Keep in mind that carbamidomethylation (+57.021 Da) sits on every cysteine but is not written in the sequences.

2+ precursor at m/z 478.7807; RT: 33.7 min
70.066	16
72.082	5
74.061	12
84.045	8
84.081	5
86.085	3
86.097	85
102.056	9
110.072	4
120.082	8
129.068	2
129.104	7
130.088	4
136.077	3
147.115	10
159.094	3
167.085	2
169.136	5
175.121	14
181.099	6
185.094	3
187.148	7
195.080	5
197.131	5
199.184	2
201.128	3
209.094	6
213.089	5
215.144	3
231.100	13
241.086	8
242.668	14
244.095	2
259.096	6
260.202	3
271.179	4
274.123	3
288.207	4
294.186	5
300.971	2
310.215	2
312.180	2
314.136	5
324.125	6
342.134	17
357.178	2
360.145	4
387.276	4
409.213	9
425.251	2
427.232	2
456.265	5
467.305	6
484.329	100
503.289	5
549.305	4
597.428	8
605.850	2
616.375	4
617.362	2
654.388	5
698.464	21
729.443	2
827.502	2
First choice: EETLPVIR (99%)
Mass error: +13.6 ppm; Explained intensity: 68%; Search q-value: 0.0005; From protein: ATPase GET3 (GET3, O43681); Position in protein: 223-230; Precursor neutral mass: 955.547 Da; Peptide ends: one end was not made by the enzyme
Explained peaks:
70.066	16 <imm(P)>
72.082	5 <imm(V)>
74.061	12 <imm(T)>
84.045	8 <imm(E-H2O)>
84.081	5 <none>
86.085	3 <none>
86.097	85 <imm(L/I)>
102.056	9 <a1>
110.072	4 <none>
120.082	8 <none>
129.068	2 <none>
129.104	7 <none>
130.088	4 <none>
136.077	3 <none>
147.115	10 <none>
159.094	3 <none>
167.085	2 <none>
169.136	5 <int. PV-CO>
175.121	14 <y1>
181.099	6 <none>
185.094	3 <none>
187.148	7 <none>
195.080	5 <none>
197.131	5 <int. PV>
199.184	2 <none>
201.128	3 <none>
209.094	6 <none>
213.089	5 <none>
215.144	3 <none>
231.100	13 <a2>
241.086	8 <b2-H2O>
242.668	14 <y4²⁺>
244.095	2 <none>
259.096	6 <b2>
260.202	3 <none>
271.179	4 <y2-NH3>
274.123	3 <none>
288.207	4 <y2>
294.186	5 <none>
300.971	2 <none>
310.215	2 <int. LPV>
312.180	2 <none>
314.136	5 <none>
324.125	6 <none>
342.134	17 <b3-H2O>
357.178	2 <none>
360.145	4 <b3>
387.276	4 <y3>
409.213	9 <none>
425.251	2 <none>
427.232	2 <none>
456.265	5 <none>
467.305	6 <y4-NH3>
484.329	100 <y4>
503.289	5 <none>
549.305	4 <none>
597.428	8 <none>
605.850	2 <none>
616.375	4 <none>
617.362	2 <none>
654.388	5 <none>
698.464	21 <y6>
729.443	2 <none>
827.502	2 <y7>

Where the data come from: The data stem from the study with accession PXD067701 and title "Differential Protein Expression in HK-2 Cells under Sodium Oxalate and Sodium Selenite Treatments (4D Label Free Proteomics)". Sample source (organism): Homo sapiens. Sample details: strain: HK-2; material: cells. Digested with trypsin. Precursors were fragmented using HCD; instrument: Q Exactive.